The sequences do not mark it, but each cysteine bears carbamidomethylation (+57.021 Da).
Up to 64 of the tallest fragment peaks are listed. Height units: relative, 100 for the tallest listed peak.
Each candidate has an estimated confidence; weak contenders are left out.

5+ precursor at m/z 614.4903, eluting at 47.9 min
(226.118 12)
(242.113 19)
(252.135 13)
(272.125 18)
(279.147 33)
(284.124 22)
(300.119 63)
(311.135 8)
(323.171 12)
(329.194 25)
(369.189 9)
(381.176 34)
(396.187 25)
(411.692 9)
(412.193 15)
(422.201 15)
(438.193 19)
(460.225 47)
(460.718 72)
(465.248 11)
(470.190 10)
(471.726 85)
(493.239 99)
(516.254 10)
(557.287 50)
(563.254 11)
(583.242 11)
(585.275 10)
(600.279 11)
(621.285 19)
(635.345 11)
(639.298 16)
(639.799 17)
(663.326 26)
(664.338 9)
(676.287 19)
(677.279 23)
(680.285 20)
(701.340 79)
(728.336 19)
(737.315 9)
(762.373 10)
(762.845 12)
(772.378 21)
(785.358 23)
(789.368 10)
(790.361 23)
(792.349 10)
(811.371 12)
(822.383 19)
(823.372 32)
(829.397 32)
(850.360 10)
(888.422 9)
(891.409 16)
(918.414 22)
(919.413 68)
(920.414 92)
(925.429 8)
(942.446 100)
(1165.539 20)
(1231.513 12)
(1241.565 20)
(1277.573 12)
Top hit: GLP[Oxidation]GPP[Oxidation]GAPGPQGFQGPPGEP[Oxidation]GEP[Oxidation]GASGPMGPR
Estimated probability: 0.15
Could also be: GLP[Oxidation]GPPGAP[Oxidation]GPQGFQGPPGEP[Oxidation]GEP[Oxidation]GASGPMGPR [0.15]; something else [0.70]
The fragments leave the site open.
Neutral mass: 3067.415 Da
Ion assignments for the first candidate: 226.12 int. GAP | 242.11 int. P[Oxidation]GA | 252.14 int. PGP | 279.15 y5++ | 284.12 int. PGE | 300.12 int. GEP[Oxidation] | 323.17 b4-H2O | 329.19 y3 | 381.18 int. P[Oxidation]GPP[Oxidation] | 396.19 int. P[Oxidation]GAPG | 470.19 int. P[Oxidation]GEP[Oxidation]G | 471.73 y10++ | 493.24 int. PP[Oxidation]GAPG | 557.29 y5 | 621.29 y13++ | 701.34 y7 | 762.85 y16++ | 772.38 y8 | 811.37 y17++ | 829.40 y9 | 925.43 y10-NH3 | 942.45 y10 | 1241.57 y13

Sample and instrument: The sample is from Homo sapiens. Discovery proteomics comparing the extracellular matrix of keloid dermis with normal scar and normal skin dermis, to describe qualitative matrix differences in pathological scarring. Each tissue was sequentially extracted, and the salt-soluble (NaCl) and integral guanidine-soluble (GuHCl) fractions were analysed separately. Conditions of this sample: material: dermis (de-epithelialized skin); extract: 4 M guanidine hydrochloride (integral ECM fraction). The protease here was trypsin. Which instrument? Q Exactive.